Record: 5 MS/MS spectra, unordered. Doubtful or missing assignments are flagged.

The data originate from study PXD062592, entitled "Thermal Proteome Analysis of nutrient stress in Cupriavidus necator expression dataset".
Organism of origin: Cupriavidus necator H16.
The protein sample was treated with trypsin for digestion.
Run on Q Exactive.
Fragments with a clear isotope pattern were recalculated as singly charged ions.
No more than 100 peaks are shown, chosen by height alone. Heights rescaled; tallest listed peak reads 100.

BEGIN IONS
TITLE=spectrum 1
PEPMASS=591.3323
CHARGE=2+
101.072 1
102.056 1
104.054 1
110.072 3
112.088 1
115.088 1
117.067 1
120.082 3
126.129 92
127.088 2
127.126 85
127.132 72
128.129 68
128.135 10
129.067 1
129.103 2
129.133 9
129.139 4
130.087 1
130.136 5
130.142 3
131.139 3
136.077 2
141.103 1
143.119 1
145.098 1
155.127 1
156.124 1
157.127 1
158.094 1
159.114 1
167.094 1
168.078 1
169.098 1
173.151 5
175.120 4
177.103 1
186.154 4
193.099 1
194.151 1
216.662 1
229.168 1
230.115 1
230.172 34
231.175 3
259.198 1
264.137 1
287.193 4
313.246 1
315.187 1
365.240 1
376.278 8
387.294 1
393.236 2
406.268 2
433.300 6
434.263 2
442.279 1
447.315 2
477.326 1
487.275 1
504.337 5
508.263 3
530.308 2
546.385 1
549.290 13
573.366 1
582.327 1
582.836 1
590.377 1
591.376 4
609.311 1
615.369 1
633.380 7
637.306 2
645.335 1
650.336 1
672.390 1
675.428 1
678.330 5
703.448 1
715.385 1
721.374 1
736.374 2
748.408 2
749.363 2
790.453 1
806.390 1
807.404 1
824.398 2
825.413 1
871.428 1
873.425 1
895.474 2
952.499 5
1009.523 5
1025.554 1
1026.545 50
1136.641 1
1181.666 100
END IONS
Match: [TMT6plex]-GFDEAGK[TMT6plex]
Probability correct: 99%
Runners-up: none
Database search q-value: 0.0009
Interpreted peaks:
| m/z | ion |
|---|---|
| 102.056 | immonium E |
| 120.082 | immonium F |
| 126.129 | tag reporter |
| 127.126 | tag reporter |
| 127.132 | tag reporter |
| 128.129 | tag reporter |
| 128.135 | tag reporter |
| 129.133 | tag reporter |
| 129.139 | tag reporter |
| 130.136 | tag reporter |
| 130.142 | tag reporter |
| 131.139 | tag reporter |
| 230.172 | whole tag |
| 231.175 | whole tag iso1 |
| 259.198 | a_1 |
| 287.193 | b_1 |
| 376.278 | y_1 |
| 406.268 | a_2 |
| 433.300 | y_2 |
| 434.263 | b_2 |
| 504.337 | y_3 |
| 549.290 | b_3 |
| 582.327 | prec-H2O++ |
| 615.369 | y_4-H2O |
| 633.380 | y_4 |
| 650.336 | a_4 |
| 678.330 | b_4 |
| 721.374 | a_5 |
| 748.408 | y_5 |
| 749.363 | b_5 |
| 806.390 | b_6 |
| 895.474 | y_6 |
| 1181.666 | prec |

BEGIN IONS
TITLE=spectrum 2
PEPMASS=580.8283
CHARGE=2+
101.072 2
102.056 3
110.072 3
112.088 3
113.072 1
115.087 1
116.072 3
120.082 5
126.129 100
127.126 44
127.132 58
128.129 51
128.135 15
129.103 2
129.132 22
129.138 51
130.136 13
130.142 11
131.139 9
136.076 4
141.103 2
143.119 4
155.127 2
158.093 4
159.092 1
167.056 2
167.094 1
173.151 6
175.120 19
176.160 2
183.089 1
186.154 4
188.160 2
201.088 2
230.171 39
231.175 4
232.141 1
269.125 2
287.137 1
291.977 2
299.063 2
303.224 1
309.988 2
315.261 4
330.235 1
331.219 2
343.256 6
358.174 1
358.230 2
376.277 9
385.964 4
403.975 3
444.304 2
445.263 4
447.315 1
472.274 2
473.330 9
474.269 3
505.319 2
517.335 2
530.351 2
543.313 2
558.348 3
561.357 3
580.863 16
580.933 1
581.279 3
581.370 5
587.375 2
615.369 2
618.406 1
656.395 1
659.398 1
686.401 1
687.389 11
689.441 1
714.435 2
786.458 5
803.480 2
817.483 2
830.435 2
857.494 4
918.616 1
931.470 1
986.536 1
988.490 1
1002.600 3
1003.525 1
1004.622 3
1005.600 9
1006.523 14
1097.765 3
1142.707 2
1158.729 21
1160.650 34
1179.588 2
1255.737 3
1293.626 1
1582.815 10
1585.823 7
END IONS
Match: [TMT6plex]-TNLEVAER
Probability correct: 99%
Runners-up: none
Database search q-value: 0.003
Interpreted peaks:
| m/z | ion |
|---|---|
| 102.056 | immonium E |
| 112.088 | immonium R-NH3 |
| 126.129 | tag reporter |
| 127.126 | tag reporter |
| 127.132 | tag reporter |
| 128.129 | tag reporter |
| 128.135 | tag reporter |
| 129.132 | tag reporter |
| 129.138 | tag reporter |
| 130.136 | tag reporter |
| 130.142 | tag reporter |
| 131.139 | tag reporter |
| 158.093 | y_1-NH3 |
| 175.120 | y_1 |
| 230.171 | whole tag |
| 231.175 | whole tag iso1 |
| 287.137 | y_2-NH3 |
| 303.224 | a_1 |
| 331.219 | b_1 |
| 358.174 | y_3-NH3 |
| 445.263 | b_2 |
| 474.269 | y_4 |
| 530.351 | a_3 |
| 558.348 | b_3 |
| 659.398 | a_4 |
| 687.389 | b_4 |
| 786.458 | b_5 |
| 830.435 | y_7 |
| 857.494 | b_6 |
| 986.536 | b_7 |
| 1160.650 | prec |

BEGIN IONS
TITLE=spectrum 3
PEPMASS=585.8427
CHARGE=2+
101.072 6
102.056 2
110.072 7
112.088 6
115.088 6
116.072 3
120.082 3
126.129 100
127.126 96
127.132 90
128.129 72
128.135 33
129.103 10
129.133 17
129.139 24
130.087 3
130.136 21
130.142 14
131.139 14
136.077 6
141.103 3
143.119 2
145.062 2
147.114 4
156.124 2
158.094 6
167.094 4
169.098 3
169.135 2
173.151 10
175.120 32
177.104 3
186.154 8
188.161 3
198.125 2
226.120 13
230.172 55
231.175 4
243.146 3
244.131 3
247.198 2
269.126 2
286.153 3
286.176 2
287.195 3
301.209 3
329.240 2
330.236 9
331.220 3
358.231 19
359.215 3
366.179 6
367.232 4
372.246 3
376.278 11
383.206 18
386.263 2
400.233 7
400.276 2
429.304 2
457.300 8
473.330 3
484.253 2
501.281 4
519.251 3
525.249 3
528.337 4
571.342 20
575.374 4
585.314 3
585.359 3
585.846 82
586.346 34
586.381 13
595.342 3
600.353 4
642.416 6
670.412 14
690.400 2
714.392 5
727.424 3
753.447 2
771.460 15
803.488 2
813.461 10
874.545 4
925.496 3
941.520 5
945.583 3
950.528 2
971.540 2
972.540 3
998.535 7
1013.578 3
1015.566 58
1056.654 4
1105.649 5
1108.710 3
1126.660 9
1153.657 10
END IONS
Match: [TMT6plex]-QVNVTPQR
Probability correct: 99%
Runners-up: none
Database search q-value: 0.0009
Interpreted peaks:
| m/z | ion |
|---|---|
| 101.072 | immonium Q |
| 112.088 | immonium R-NH3 |
| 126.129 | tag reporter |
| 127.126 | tag reporter |
| 127.132 | tag reporter |
| 128.129 | tag reporter |
| 128.135 | tag reporter |
| 129.133 | tag reporter |
| 129.139 | tag reporter |
| 130.136 | tag reporter |
| 130.142 | tag reporter |
| 131.139 | tag reporter |
| 158.094 | y_1-NH3 |
| 175.120 | y_1 |
| 230.172 | whole tag |
| 231.175 | whole tag iso1 |
| 286.153 | y_2-NH3 |
| 330.236 | a_1 |
| 358.231 | b_1 |
| 383.206 | y_3-NH3 |
| 400.233 | y_3 |
| 429.304 | a_2 |
| 457.300 | b_2 |
| 484.253 | y_4-NH3 |
| 501.281 | y_4 |
| 571.342 | b_3 |
| 585.846 | prec++ |
| 586.346 | prec++ iso1 |
| 600.353 | y_5 |
| 642.416 | a_4 |
| 670.412 | b_4 |
| 714.392 | y_6 |
| 753.447 | b_5-H2O |
| 771.460 | b_5 |
| 813.461 | y_7 |

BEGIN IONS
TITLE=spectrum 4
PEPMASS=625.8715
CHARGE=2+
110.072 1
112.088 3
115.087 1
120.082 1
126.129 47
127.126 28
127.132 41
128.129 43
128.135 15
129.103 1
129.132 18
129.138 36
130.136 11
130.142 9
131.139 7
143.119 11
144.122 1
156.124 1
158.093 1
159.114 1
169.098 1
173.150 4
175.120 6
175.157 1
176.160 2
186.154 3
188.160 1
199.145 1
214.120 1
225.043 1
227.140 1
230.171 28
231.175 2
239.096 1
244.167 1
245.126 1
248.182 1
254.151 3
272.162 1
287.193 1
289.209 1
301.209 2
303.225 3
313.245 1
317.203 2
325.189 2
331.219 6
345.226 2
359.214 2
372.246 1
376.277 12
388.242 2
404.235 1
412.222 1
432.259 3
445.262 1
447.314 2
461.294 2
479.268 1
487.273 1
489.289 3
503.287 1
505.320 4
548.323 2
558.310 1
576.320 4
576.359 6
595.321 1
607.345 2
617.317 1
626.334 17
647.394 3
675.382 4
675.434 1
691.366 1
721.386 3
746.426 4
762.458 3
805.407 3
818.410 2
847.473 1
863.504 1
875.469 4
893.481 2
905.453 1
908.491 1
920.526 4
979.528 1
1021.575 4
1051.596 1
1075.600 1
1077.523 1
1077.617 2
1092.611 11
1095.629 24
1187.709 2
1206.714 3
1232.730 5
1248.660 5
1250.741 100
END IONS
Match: [TMT6plex]-TGTSVAQ[Deamidated]K[TMT6plex]
Probability correct: 99%
Runners-up: none
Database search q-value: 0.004
Interpreted peaks:
| m/z | ion |
|---|---|
| 126.129 | tag reporter |
| 127.126 | tag reporter |
| 127.132 | tag reporter |
| 128.129 | tag reporter |
| 128.135 | tag reporter |
| 129.132 | tag reporter |
| 129.138 | tag reporter |
| 130.136 | tag reporter |
| 130.142 | tag reporter |
| 131.139 | tag reporter |
| 230.171 | whole tag |
| 231.175 | whole tag iso1 |
| 303.225 | a_1 |
| 331.219 | b_1 |
| 376.277 | y_1 |
| 388.242 | b_2 |
| 432.259 | y_6++ |
| 461.294 | a_3 |
| 489.289 | b_3 |
| 505.320 | y_2 |
| 548.323 | a_4 |
| 558.310 | b_4-H2O |
| 576.320 | b_4 |
| 576.359 | y_3 |
| 675.434 | y_4 |
| 746.426 | b_6 |
| 762.458 | y_5 |
| 847.473 | a_7 |
| 863.504 | y_6 |
| 875.469 | b_7 |
| 920.526 | y_7 |
| 1250.741 | prec |

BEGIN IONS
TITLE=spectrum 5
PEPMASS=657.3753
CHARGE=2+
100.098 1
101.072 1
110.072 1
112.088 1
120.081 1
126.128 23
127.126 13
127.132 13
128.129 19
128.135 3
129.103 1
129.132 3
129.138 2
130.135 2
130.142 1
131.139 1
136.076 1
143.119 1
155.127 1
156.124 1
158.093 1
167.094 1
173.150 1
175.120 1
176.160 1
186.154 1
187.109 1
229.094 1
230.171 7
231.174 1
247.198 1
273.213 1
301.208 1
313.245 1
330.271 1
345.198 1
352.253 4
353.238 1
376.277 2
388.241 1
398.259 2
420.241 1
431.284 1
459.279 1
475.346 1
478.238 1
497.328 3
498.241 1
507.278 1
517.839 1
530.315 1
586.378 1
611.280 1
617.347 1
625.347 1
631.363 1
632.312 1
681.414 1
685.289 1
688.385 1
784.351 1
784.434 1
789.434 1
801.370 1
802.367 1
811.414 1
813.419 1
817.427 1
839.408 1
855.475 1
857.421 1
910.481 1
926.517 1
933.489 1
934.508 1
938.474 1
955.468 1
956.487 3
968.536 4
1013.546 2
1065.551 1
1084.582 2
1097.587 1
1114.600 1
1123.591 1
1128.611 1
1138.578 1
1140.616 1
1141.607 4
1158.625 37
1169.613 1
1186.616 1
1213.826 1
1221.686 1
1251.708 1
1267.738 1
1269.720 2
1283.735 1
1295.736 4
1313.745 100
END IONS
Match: [TMT6plex]-ASAATGEVK[TMT6plex] + a sodium ion in place of a proton (+21.982 Da) (site open)
Probability correct: 40%
Runners-up: none
Interpreted peaks:
| m/z | ion |
|---|---|
| 126.128 | tag reporter |
| 127.126 | tag reporter |
| 127.132 | tag reporter |
| 128.129 | tag reporter |
| 128.135 | tag reporter |
| 129.132 | tag reporter |
| 129.138 | tag reporter |
| 130.135 | tag reporter |
| 130.142 | tag reporter |
| 131.139 | tag reporter |
| 230.171 | whole tag |
| 231.174 | whole tag iso1 |
| 273.213 | a_1 |
| 301.208 | b_1 |
| 376.277 | y_1 |
| 388.241 | b_2 |
| 431.284 | a_3 |
| 459.279 | b_3 |
| 475.346 | y_2 |
| 507.278 | y_8++ |
| 530.315 | b_4 |
| 631.363 | b_5 |
| 688.385 | b_6 |
| 784.434 | y_5 |
| 811.414 | a_7 |
| 839.408 | b_7 |
| 855.475 | y_6 |
| 910.481 | a_8 |
| 926.517 | y_7 |
| 938.474 | b_8 |
| 1013.546 | y_8 |
| 1313.745 | prec |